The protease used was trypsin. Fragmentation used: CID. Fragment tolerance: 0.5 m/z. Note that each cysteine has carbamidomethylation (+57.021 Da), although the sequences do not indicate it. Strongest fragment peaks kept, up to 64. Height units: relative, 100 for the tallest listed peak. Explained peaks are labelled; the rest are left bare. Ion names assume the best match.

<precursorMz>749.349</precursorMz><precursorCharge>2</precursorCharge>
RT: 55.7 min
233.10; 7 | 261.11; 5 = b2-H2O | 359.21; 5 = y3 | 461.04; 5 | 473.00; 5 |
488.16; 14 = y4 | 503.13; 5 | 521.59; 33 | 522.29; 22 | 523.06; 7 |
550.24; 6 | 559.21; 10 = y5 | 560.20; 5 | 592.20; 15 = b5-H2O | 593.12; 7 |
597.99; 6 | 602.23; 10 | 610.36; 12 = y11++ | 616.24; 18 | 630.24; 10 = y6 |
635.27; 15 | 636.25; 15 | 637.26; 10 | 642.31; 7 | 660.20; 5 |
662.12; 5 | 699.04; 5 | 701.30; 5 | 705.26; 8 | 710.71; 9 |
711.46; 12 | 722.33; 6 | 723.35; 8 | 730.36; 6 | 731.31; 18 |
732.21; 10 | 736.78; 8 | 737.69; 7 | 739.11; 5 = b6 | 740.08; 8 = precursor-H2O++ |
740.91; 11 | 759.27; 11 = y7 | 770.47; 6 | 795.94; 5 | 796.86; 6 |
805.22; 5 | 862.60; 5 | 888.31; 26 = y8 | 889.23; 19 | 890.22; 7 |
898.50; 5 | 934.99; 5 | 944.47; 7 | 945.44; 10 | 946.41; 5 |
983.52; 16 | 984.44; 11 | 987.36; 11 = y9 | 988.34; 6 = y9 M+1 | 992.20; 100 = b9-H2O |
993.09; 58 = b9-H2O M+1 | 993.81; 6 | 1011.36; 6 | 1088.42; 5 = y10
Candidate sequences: {"YDMTVEEAAELAR": "99%"}
Modified residues: none; Elemental formula: C63H100N16O24S; Calculated monoisotopic mass: 1496.6817 Da; Cleavages seen: 9 of 12; Precursor neutral mass: 1496.683 Da; Residues whose order the peaks leave open: Y1-D2, L11-R13